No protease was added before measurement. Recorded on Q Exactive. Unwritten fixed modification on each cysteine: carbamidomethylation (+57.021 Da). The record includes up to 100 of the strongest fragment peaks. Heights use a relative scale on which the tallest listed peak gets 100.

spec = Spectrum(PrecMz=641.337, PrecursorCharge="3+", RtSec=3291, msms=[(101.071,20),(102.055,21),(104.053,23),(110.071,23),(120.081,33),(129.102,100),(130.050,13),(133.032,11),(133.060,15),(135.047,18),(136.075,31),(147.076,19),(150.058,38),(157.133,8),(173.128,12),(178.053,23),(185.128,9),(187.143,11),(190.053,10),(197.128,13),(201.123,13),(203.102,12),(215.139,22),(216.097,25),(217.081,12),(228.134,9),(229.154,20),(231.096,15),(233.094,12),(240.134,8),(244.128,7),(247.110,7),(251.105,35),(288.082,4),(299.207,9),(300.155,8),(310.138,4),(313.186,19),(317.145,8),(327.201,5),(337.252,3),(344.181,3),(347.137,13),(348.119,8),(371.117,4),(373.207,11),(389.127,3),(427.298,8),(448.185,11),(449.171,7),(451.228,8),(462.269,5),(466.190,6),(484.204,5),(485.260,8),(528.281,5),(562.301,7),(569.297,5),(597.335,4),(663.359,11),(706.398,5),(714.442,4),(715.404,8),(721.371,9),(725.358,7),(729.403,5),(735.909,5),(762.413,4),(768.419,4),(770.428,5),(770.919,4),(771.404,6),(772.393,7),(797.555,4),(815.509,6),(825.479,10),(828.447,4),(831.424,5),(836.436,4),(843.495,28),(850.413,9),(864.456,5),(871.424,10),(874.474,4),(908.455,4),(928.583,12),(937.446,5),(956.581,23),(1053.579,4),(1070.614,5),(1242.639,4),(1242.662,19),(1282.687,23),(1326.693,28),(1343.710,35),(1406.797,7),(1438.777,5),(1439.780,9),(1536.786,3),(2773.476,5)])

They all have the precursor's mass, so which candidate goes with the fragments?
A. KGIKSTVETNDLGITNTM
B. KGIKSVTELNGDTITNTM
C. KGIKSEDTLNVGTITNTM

B; KGIKSVTELNGDTITNTM.

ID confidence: 99%
Ions assigned: imm E 102.055; imm M 104.053; y1 150.058; y2-H2O 233.094; y2 251.105; b3 299.207; int TNT 317.145; int TEL 344.181; y3-H2O 347.137; y3-NH3 348.119; b4 427.298; y4-H2O 448.185; y4-NH3 449.171; y4 466.190; b13-H2O 2+ 663.359; b7 714.442; b15-H2O 2+ 770.428; b15-NH3 2+ 770.919; b8-H2O 825.479; b16 2+ 836.436; b8 843.495; a9 928.583; b9 956.581; b10-NH3 1053.579; b10 1070.614; b12 1242.662; b13-NH3 1326.693; b13 1343.710; b14-H2O 1438.777; b14-NH3 1439.780